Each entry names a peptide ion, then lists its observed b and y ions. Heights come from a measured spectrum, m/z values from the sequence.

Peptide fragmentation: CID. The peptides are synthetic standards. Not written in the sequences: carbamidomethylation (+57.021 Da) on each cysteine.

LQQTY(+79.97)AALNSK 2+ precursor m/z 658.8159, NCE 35
234.14(13) y2
242.15(54) b2
348.19(33) y3
370.21(27) b3
461.27(29) y4
471.26(13) b4
474.22(3) y8++
532.31(31) y5
538.24(59) y9++
602.27(21) y10++
603.35(52) y6
714.29(16) b5
785.32(12) b6
846.38(45) y7
856.36(20) b7
947.42(100) y8
969.44(29) b8
1075.48(45) y9
1083.49(10) b9
1170.52(7) b10

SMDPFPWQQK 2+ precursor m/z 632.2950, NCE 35
219.08(10) b2
275.17(5) y2
334.11(29) b3
343.68(3) y5++
403.23(9) y3
417.22(7) y6++
431.16(5) b4
465.75(80) y7++
523.26(100) y8++
578.23(38) b5
588.78(7) y9++
589.31(11) y4
675.28(4) b6
686.36(87) y5
833.43(8) y6
861.36(10) b7
930.48(71) y7
989.42(9) b8
1045.51(30) y8
1117.48(11) b9

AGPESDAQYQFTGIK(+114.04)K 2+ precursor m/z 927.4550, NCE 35
355.16(5) b4
389.25(33) y2
442.19(3) b5
502.33(8) y3
557.22(14) b6
559.36(33) y4
628.26(14) b7
649.35(2) y10++
660.40(38) y5
750.38(10) y12++
756.32(18) b8
807.47(62) y6
814.90(2) y13++
854.40(17) b15++
863.43(100) y14++
891.94(16) y15++
935.53(15) y7
1047.44(15) b10
1098.59(83) y8
1194.51(13) b11
1226.65(34) y9
1295.55(11) b12
1297.69(49) y10
1352.58(4) b13
1412.72(21) y11
1465.66(16) b14
1499.75(24) y12
1628.79(2) y13
1707.80(5) b15

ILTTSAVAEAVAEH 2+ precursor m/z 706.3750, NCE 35
227.18(7) b2
285.12(5) y2
328.22(7) b3
356.16(44) y3
429.27(3) b4
455.22(34) y4
516.30(7) b5
526.26(34) y5
542.77(2) y11++
587.34(19) b6
593.29(19) y12++
649.83(1) y13++
655.30(53) y6
686.41(22) b7
726.34(100) y7
757.45(15) b8
825.41(85) y8
886.49(13) b9
896.45(51) y9
957.53(26) b10
983.48(35) y10
1056.59(45) b11
1084.53(25) y11
1127.63(6) b12
1185.57(59) y12
1256.67(4) b13
1298.66(1) y13

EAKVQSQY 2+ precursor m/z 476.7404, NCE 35
182.08(17) y1
201.09(8) b2
310.14(100) y2
322.17(4) b6++
329.18(4) b3
376.70(10) y6++
386.20(6) b7++
397.17(29) y3
428.25(4) b4
525.23(4) y4
556.31(6) b5
624.30(4) y5
752.39(4) y6
771.40(6) b7
823.43(2) y7